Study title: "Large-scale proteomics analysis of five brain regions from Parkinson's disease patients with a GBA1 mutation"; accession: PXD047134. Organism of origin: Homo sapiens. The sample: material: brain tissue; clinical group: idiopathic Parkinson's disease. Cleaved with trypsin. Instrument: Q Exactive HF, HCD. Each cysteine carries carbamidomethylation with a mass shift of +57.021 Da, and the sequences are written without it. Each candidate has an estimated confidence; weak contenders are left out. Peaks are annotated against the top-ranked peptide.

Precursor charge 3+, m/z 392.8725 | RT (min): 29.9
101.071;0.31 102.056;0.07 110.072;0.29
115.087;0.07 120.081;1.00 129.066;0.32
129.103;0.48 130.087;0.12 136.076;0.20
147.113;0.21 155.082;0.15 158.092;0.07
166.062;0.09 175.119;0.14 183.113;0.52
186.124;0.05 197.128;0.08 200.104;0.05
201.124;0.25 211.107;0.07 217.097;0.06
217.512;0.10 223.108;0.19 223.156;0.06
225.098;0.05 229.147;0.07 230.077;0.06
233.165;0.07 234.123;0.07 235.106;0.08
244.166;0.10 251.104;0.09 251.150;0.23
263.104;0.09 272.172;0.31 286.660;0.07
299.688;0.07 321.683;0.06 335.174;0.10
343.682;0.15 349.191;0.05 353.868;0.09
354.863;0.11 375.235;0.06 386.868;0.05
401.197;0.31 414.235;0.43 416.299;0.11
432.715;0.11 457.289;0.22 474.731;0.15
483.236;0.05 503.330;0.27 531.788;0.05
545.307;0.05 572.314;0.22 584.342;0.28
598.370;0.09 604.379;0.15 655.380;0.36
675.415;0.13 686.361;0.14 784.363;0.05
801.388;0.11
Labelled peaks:
129.10  y1-H2O
101.07  a1
147.11  y1
130.09  y1-NH3
432.72  y9^2+
335.17  y3
186.12  y2-H2O
386.87  prec-H2O^3+
200.10  b2
Possible sequences:
- QALGGATKDMGK - probable
Formula: C48H85N15O17S
Theoretical neutral mass: 1175.5969 Da
Error: -1.0 ppm
Backbone bonds with an ion: 4 of 11
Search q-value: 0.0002
Neutral mass: 1175.596 Da
Residues whose order the peaks leave open: Q1-A2, G4-D9, M10-G11
Likely interfering peptide: EVFDNDGKPR (3+), giving y1 175.12, y2 272.17, y4 457.29, y5 572.31, y6 686.36, y7 801.39